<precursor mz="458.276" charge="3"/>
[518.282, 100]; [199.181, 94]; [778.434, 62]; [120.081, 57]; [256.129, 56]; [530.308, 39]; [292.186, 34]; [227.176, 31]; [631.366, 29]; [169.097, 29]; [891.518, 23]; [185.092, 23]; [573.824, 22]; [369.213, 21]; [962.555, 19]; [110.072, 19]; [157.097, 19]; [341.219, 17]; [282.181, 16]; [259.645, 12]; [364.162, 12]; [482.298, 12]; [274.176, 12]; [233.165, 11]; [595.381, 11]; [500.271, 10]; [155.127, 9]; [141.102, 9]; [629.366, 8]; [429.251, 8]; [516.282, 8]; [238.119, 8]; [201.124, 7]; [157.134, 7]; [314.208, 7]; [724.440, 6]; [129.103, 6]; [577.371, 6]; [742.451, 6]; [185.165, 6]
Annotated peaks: 155.127 y1 +K[Label:13C(6)15N(2)], 292.186 y2 +H, 518.282 y4 +PE, 259.645 y4++, 631.366 y5 +L, 778.434 y6 +F, 891.518 y7 +I, 962.555 y8 +A, 530.308 y9++ +P, 573.824 y10++ +S, 227.176 b2 +LL, 314.208 b3 +S, 482.298 b5 +PA, 595.381 b6 +I, 742.451 b7 +F, 274.176 y2-H2O, 500.271 y4-H2O, 577.371 b6-H2O, 724.440 b7-H2O, 199.181 a2, 141.102 int(PA-CO), 157.097 int(SP-CO), 169.097 int(PA), 185.092 int(SP), 201.124 int(LS), 238.119 int(SPA-H2O), 256.129 int(SPA), 282.181 int(PAI), 364.162 int(PEH), 369.213 int(LSPA), 429.251 int(PAIF), 110.072 immonium H, 120.081 immonium F
Proposed peptides:
1. LLSPAIFLPEHK[Label:13C(6)15N(2)] (prob. 0.99)
Modified residues: a heavy SILAC label on K12
Formula: C60[13C]6H105N13[15N]2O16
Monoisotopic mass: 1371.8006 Da
Share of listed intensity explained: 93%
Backbone bonds with an ion: 9 of 11
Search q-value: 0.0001
Measured neutral mass: 1371.806 Da

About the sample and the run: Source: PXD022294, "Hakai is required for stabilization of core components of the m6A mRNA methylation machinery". organism=Drosophila melanogaster. Proteolysis was carried out with trypsin. Acquired on Q Exactive Plus with HCD.